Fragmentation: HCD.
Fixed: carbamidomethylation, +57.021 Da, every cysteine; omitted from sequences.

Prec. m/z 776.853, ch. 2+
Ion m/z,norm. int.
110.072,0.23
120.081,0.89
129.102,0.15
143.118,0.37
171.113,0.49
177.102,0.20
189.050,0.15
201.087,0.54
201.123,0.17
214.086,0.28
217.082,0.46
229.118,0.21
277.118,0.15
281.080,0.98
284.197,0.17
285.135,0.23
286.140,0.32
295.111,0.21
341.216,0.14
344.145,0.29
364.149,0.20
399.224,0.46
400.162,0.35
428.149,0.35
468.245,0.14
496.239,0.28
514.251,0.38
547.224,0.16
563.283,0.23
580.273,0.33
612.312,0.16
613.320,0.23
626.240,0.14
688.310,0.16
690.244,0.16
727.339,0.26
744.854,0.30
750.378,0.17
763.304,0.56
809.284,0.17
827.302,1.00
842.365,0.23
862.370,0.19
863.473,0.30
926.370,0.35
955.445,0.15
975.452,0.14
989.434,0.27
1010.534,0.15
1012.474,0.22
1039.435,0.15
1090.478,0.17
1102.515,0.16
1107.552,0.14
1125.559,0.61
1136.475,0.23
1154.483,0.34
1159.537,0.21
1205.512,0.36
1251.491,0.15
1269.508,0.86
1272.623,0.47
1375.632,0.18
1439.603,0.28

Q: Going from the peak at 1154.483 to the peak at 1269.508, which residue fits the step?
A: The gap equals 115.025 and corresponds to aspartate (D), which has a residue mass of 115.027.

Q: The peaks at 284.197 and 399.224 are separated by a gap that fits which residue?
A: The gap equals 115.027 and corresponds to aspartate (D), which has a residue mass of 115.027.

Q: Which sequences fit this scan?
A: LGIDDLVHFDFM[Oxidation]D, 99%

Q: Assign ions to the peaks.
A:
y6	827.302
y2	281.080
immonium F	120.081
y10	1269.508
b10	1125.559
y6-64	763.304
b2	171.113
b11	1272.623
y2-64	217.082
b4	399.224
b5	514.251
a2	143.118
y10-64	1205.512
internal HFD	400.162
y7	926.370
y3	428.149
y9	1154.483
internal GID	286.140
prec-64^2	744.854
internal IDD	344.145
y12	1439.603
b5-18	496.239
b10^2	563.283
y9-18	1136.475
internal HF	285.135
immonium H	110.072
internal FM[Oxidation]	295.111
internal ID	229.118
y3-64	364.149
y7-64	862.370
internal ID-28	201.123
y9-64	1090.478
b3	284.197
y5	690.244
b9	1010.534
y10-18	1251.491
y8-64	975.452
b10-18	1107.552

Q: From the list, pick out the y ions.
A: y2, y3, y5, y6, y7, y9, y10 and y12.

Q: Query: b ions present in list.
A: b2, b3, b4, b5, b9, b10 and b11.

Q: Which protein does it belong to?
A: ATP-dependent RNA helicase DHX15 (DHX15, O43143), residues 517 to 529.

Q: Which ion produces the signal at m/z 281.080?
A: m/z 281.080 is due to y2, that is, the last 2 residues (MD), charge 1+.